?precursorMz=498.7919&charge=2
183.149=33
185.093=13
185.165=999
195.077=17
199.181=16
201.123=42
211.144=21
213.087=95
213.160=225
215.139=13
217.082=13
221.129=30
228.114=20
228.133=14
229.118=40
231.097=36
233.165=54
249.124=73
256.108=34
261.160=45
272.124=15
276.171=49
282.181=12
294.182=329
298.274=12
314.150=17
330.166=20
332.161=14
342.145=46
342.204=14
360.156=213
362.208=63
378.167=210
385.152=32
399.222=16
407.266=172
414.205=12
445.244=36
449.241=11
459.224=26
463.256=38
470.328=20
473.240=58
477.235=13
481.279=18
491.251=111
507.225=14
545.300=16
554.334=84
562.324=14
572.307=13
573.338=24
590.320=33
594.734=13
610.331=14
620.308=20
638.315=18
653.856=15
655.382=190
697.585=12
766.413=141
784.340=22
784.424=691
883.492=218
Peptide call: LVETFLFK
Conf.: 99%
Chemical formula: C50H77N9O12
Calculated mass: 995.5692 Da
Error: +0.1 ppm
Intensity explained: 85%
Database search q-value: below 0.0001
Neutral mass: 995.569 Da
Annotation: 185.165 (a2), 201.123 (VE-CO internal), 213.087 (ET-H2O internal), 213.160 (b2), 221.129 (TF-CO internal), 229.118 (VE internal), 231.097 (ET internal), 233.165 (FL-CO internal), 249.124 (TF internal), 261.160 (FL internal), 276.171 (y2-H2O), 294.182 (y2), 330.166 (VET internal), 342.204 (b3), 360.156 (ETF-H2O internal), 362.208 (TFL internal), 378.167 (ETF internal), 407.266 (y3), 477.235 (VETF internal), 491.251 (ETFL internal), 554.334 (y4), 562.324 (a5), 572.307 (b5-H2O), 590.320 (b5), 655.382 (y5), 766.413 (y6-H2O), 784.424 (y6), 883.492 (y7)

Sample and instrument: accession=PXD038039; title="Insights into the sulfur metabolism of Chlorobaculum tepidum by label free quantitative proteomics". Taxon: Chlorobaculum tepidum TLS. Conditions of this sample: material: whole cell lysate; time: 40 hours post incubation. Protease: trypsin. Fragmentation was carried out by HCD.